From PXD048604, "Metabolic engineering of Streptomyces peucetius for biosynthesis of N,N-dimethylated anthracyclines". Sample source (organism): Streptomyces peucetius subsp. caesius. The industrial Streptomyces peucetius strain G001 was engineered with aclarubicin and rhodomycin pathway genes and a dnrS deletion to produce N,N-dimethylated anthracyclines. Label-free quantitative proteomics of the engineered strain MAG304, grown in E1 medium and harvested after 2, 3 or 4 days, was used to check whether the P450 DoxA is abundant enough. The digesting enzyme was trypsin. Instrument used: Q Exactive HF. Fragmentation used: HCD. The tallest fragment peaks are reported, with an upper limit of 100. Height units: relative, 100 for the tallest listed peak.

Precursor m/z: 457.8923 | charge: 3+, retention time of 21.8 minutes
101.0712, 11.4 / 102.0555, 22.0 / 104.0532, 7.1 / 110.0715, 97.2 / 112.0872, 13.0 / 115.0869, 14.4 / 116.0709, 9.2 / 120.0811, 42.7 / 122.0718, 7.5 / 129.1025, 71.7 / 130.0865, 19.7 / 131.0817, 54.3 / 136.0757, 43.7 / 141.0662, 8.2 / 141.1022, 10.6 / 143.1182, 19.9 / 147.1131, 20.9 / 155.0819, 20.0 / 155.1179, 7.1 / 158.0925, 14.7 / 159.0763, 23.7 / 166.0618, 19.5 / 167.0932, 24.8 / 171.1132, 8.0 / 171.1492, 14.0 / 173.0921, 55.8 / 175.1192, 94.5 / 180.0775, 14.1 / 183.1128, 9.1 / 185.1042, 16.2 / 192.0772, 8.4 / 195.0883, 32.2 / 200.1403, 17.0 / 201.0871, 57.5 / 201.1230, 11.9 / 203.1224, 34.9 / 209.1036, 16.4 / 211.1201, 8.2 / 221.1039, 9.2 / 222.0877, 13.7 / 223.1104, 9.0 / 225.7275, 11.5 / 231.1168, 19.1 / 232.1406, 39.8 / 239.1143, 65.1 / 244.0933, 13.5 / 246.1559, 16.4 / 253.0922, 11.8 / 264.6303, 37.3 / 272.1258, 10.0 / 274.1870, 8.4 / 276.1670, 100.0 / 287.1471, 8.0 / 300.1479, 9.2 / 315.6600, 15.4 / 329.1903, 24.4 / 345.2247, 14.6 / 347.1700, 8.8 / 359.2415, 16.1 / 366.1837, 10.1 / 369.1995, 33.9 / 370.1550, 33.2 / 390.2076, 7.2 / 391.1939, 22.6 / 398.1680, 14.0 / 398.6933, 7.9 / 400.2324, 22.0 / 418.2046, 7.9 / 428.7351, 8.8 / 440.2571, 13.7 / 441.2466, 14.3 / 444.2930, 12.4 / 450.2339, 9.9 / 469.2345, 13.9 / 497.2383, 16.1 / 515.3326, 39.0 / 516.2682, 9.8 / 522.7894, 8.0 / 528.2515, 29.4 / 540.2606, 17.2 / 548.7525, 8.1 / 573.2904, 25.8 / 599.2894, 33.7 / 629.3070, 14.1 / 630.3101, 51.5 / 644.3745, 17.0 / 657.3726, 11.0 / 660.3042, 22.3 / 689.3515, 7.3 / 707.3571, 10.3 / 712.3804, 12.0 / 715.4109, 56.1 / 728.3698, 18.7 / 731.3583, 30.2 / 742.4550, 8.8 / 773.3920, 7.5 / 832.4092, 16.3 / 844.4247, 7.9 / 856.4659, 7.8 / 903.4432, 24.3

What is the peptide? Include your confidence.
1. THMVATTGGFHGR [99%]

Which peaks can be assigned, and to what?
104.0532  M immonium
110.0715  H immonium
112.0872  R-NH3 immonium
120.0811  F immonium
158.0925  y1-NH3
175.1192  y1
185.1042  y3++
211.1201  a2
221.1039  b2-H2O
232.1406  y2
239.1143  b2
287.1471  y5++
315.6600  y6++
366.1837  y7++
369.1995  y3
370.1550  b3
516.2682  y4
540.2606  b5
573.2904  y5
630.3101  y6
731.3583  y7
832.4092  y8
903.4432  y9

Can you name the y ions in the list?
y1, y2, y3, y4, y5, y6, y7, y8 and y9.

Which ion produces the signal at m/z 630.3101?
Ion: y6. m/z: 630.3101. Corresponds to the last 6 residues (GGFHGR), charge 1+.